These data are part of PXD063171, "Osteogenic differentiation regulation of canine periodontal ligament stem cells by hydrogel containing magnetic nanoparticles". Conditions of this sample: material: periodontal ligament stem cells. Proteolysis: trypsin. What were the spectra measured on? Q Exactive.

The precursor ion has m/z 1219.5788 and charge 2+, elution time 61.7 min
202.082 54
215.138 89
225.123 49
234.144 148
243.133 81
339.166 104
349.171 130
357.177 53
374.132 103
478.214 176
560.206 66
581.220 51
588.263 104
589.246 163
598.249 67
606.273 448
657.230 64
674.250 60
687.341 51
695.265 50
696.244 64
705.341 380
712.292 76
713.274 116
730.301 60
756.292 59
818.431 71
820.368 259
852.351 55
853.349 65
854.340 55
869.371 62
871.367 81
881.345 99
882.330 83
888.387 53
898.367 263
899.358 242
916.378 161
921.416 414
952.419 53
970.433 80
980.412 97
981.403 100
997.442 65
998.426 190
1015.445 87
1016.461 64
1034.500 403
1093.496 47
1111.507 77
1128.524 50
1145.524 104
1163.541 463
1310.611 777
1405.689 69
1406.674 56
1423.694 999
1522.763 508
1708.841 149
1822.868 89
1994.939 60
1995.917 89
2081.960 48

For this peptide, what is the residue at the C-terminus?
Lysine, written K.

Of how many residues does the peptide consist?
Peptide length = 21 residues.

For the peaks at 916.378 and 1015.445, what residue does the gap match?
Difference 99.067, in line with valine (V) (residue mass 99.068).

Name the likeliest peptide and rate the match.
ELNSGDNWVLFELTDVQEDSK (good, 90%)

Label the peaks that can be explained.
y12 at 1423.694; y11 at 1310.611; y13 at 1522.763; y10 at 1163.541; y5 at 606.273; y8 at 921.416; y9 at 1034.500; y6 at 705.341; b8-H2O at 898.367; y7 at 820.368; b8-NH3 at 899.358; b9-NH3 at 998.426; y4 at 478.214; y5-NH3 at 589.246; b8 at 916.378; y14 at 1708.841; y2 at 234.144; y3 at 349.171; b7-NH3 at 713.274; b3-H2O at 339.166; y5-H2O at 588.263; y10-H2O at 1145.524; int NSGD at 374.132; a2 at 215.138; b9 at 1015.445; b2 at 243.133; b10-NH3 at 1111.507; b7-H2O at 712.292; y12-H2O at 1405.689; b6-H2O at 598.249; b9-H2O at 997.442; b7 at 730.301; y17 at 1994.939; y12-NH3 at 1406.674; int NS at 202.082; a8 at 888.387; b3 at 357.177; b10 at 1128.524; b2-H2O at 225.123; y18 at 2081.960

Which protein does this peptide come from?
Intercellular adhesion molecule 1 (ICAM1, A0A8P0SLR6), residues 71 to 91.

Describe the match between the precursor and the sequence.
The theoretical value, m/z 1219.5715, yields a relative error of +6.0 ppm.